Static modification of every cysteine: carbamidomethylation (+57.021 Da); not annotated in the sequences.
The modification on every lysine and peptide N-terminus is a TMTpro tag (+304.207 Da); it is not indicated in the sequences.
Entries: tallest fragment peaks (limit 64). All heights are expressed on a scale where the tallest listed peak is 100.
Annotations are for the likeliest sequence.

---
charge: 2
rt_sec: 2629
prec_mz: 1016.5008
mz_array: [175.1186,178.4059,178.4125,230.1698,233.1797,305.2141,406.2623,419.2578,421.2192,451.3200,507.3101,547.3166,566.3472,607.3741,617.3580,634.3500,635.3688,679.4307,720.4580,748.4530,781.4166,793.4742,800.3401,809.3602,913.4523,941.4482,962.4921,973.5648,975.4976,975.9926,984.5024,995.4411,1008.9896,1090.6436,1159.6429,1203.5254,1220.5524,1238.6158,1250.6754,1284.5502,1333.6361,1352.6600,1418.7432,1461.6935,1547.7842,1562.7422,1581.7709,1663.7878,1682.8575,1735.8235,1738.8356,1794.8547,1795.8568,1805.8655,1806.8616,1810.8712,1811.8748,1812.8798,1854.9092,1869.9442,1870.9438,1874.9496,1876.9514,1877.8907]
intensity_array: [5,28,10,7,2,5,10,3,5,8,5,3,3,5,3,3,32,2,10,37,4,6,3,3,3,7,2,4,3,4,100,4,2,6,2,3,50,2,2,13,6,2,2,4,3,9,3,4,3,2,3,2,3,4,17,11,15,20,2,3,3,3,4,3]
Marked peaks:
mz,ion
984.50,precursor-64^2
1220.55,y9-64
748.45,b4
635.37,b3
1284.55,y9
720.46,a4
406.26,b1
1562.74,y12-64
1333.64,y10-64
507.31,b2
305.21,cleaved tag
421.22,y3-64
607.37,a3
175.12,y1
973.56,b6
1461.69,y11-64
995.44,y7-64
809.36,y6-64
617.36,b3-18
1547.78,b10
800.34,internal PQWCVE
1159.64,b7
1418.74,b9
Sequence: TTQIPQWCVEYM(ox)R
Confidence: secure
Mods: oxidation on M12; Chemical formula: C83[13C]7H139N21[15N]2O26S2; Calculated mass: 2030.9879 Da; Precursor error: -0.4 ppm; Intensity explained: 59%; Backbone bonds with an ion: 9 of 12; Organism: Homo sapiens; Measured neutral mass: 2030.987 Da; Residues whose order the peaks leave open: P5-Q6, C8-V9, Y11-M12
Likely interfering peptide: NQSFCPTVNLDK (2+, m/z 1016.05): y1 451.32, b2 547.32, y2 566.35, b3 634.35, y3 679.43, b4 781.42, y4 793.47, b5 941.45, y7 1090.64, b8 1238.62, y8 1250.68, b9 1352.66

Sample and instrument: The biological material was derived from Homo sapiens. HCT116 NP-40 lysates treated 30 min with 1 mM metabolite or water, heated 48-58 °C, soluble fraction pooled, SP3 trypsin/LysC digestion, TMTpro labelling, basic RP fractionation (12 fractions), nanoLC-MS/MS on Orbitrap Fusion Lumos, HCD MS2. Experimental condition: strain: HCT116; material: cell lysate; extract: soluble fraction after 48-58 °C heat gradient; multiplexed treatments: water control, O-acetyl-ADP-ribose, ADP-ribose, nicotinamide, NAD, AMP (1 mM each). The proteins were cleaved with trypsin. Data were collected with HCD fragmentation on Orbitrap Fusion Lumos.